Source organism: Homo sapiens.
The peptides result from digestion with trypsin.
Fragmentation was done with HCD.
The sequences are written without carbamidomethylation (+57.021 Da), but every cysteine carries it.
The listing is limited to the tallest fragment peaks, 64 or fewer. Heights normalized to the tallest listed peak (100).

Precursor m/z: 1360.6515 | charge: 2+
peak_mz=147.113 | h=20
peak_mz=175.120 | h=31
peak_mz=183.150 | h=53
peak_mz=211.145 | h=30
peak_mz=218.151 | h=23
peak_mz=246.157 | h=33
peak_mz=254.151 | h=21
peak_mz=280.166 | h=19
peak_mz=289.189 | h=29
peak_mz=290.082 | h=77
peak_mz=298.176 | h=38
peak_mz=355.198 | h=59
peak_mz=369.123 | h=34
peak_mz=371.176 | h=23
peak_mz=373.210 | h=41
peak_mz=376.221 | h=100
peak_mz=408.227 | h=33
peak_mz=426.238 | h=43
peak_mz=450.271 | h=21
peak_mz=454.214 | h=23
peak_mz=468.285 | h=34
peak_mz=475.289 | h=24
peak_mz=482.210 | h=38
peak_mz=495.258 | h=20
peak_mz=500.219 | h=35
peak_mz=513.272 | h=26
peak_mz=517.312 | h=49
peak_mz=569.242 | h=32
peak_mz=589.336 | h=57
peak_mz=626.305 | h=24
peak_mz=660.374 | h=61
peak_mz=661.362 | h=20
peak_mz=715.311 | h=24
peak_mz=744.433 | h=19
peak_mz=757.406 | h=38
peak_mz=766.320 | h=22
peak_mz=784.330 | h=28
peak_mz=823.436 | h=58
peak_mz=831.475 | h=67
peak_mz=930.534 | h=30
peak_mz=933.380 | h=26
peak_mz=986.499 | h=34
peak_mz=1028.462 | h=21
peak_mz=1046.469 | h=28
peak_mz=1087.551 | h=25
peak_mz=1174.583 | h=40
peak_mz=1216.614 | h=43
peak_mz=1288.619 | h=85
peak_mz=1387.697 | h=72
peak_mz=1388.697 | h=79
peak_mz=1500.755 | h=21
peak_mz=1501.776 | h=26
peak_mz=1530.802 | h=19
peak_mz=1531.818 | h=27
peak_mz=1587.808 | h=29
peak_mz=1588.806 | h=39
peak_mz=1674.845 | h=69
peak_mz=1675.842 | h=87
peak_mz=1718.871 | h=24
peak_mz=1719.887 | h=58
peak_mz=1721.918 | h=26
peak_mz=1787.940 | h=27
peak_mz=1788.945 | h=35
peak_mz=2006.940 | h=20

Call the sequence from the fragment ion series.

Given a precursor m/z of 1360.6515 and a charge of 2+, the neutral mass equals 2719.288 Da.

Beginning at water plus a proton (19.018), read the y ions from the C-terminus:
y1 147.113: +128.095 = K
y2 218.151: +71.038 = A
y3 289.189: +71.038 = A
y4 376.221: +87.032 = S
y5 475.289: +99.068 = V
y6 589.336: +114.047 = N
y7 660.374: +71.038 = A
y8 823.436: +163.062 = Y
y9 986.499: +163.063 = Y
y10 1087.551: +101.052 = T
y11 1174.583: +87.032 = S
y12 1288.619: +114.036 = N
y13 1387.697: +99.078 = V
y15 1587.808: +200.111 = a gap, perhaps L/I + S, or T + V
y16 1674.845: +87.037 = S
y17 1787.940: +113.095 = L/I
From: last y ion; to: whole peptide (MH+); difference: 932.36 = a gap, not read here

With a proton (1.007) as the starting point, the b ladder from the N-terminus reads:
b2 290.082: +289.075 = a gap, perhaps C(+57.02) + E
b4 500.219: +210.137 = a gap, perhaps L/I + P
b6 715.311: +215.092 = a gap, perhaps N + T, or Q + S
b8 933.380: +218.069 = a gap, perhaps A + M(+15.99), or M + S
b9 1046.469: +113.089 = L/I

Reading, N- to C-terminus: {289.075}{210.137}{215.092}{218.069}LS{200.111}VNSTYYANVSAAK (unresolved stretches are given as masses). Each L may be isoleucine.

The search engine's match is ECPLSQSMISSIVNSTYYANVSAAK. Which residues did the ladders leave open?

289.075 = EC[Carbamidomethyl] (calculated 289.073)
210.137 = PL (calculated 210.137)
215.092 = SQ (calculated 215.091)
218.069 = SM (calculated 218.073)
200.111 = SI (calculated 200.116)
Total: 2719.283 Da calculated, 2719.288 Da from the precursor.

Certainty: almost certain
Ion assignments:
y1 147.11
internal PL-CO 183.15
internal PL 211.15
y2 218.15
internal PLS-H2O 280.17
y3 289.19
b2 290.08
internal PLS 298.18
b3-H2O 369.12
internal CPL 371.18
y4 376.22
internal PLSQ 426.24
y5 475.29
b4-H2O 482.21
b4 500.22
internal PLSQS 513.27
b5-H2O 569.24
y6 589.34
y7 660.37
b6 715.31
b7-H2O 784.33
y8 823.44
b8 933.38
y9 986.50
b9-H2O 1028.46
b9 1046.47
y10 1087.55
y11 1174.58
y12 1288.62
y13 1387.70
y13 isotope 1388.70
y15 1587.81
y15 isotope 1588.81
y16 1674.85
y16 isotope 1675.84
y17 1787.94
y17 isotope 1788.95